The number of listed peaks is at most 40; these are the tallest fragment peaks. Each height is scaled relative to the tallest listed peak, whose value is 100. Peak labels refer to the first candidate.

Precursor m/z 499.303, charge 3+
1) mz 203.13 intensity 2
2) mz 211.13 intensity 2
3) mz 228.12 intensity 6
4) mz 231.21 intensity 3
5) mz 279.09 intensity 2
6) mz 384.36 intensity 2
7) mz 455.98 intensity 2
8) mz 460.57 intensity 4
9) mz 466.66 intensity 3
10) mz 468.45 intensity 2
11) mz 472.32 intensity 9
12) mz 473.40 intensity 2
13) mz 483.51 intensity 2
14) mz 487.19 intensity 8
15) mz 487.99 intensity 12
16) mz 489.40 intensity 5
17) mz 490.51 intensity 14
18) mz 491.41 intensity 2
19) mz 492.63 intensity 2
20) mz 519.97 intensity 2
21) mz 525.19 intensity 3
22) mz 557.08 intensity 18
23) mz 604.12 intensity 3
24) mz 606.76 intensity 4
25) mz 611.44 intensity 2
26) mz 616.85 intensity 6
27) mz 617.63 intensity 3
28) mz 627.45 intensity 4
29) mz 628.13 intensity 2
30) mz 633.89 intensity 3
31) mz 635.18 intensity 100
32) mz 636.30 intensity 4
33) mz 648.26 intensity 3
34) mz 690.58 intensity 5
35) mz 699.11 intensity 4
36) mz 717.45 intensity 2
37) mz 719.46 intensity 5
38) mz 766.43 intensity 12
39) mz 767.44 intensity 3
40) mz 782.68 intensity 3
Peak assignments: 455.98 y9++ | 557.08 y11++ +TT | 635.18 y13++ +GV | 699.11 y14++ +Q | 228.12 b2 +VQ | 384.36 b4 +GV | 519.97 b11++ | 211.13 b2-NH3
Proposed peptide: VQGVTTKPGGILGIR
Chance of being right: 0.99
Modified residues: none | Chemical formula: C66H118N20O19 | Matched intensity: 49% | Backbone bonds with an ion: 5 of 14 | Neutral mass: 1494.887 Da | Residues whose order the peaks leave open: G3-V4, K7-I11, L12-R15

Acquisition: Organisms in this study: Bathymodiolus thermophilus and Bathymodiolus azoricus. The sample: material: gill tissue. Protease: trypsin. The fragment scans are low resolution (about ±0.5 m/z).